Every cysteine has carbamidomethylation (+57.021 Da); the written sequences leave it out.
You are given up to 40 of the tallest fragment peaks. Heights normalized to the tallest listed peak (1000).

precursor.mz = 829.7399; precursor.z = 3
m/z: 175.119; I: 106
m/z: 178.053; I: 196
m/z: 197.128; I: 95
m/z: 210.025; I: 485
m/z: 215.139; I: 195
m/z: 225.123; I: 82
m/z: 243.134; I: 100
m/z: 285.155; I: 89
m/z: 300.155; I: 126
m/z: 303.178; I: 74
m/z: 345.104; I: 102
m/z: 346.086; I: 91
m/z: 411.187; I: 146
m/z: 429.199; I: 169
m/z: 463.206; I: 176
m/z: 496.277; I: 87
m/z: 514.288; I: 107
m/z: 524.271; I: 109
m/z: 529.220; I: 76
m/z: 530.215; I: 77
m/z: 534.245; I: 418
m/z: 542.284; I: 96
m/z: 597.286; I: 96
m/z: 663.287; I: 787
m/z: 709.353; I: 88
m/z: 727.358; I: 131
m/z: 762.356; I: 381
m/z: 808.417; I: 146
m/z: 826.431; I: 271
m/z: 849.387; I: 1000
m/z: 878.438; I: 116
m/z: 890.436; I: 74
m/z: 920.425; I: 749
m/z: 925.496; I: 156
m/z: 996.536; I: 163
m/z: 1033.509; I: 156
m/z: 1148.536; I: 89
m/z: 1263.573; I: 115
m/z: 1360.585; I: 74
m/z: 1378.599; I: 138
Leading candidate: EIEGIGQVVALDN[+0.9840]DLASVEACQR
Confidence: 0.98
Runners-up: -
Mods: deamidation on N13 | Formula: C103H171N29O40S | Precursor mass error: +0.8 ppm | Matched intensity: 82% | Backbone bonds with an ion: 19 of 22 | Residues the ladder does not order: E1-I2, E3-G4, G6-Q7
Identified fragments:
175.119: y1+
215.139: a2+
225.123: b2-H2O+
243.134: b2+
285.155: int GQV
300.155: int IEG
303.178: y2+
346.086: int DN[+0.9840]D
411.187: b4-H2O+
429.199: b4+
463.206: y3+
514.288: a5+
524.271: b5-H2O+
534.245: y4+
542.284: b5+
663.287: y5+
709.353: b7-H2O+
727.358: b7+
762.356: y6+
808.417: b8-H2O+
826.431: b8+
849.387: y7+
920.425: y8+
925.496: b9+
996.536: b10+
1033.509: y9+
1148.536: y10+
1263.573: y11+
1360.585: y12-H2O+
1378.599: y12+

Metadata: Digestion enzyme: trypsin. The peptides were measured on Q Exactive.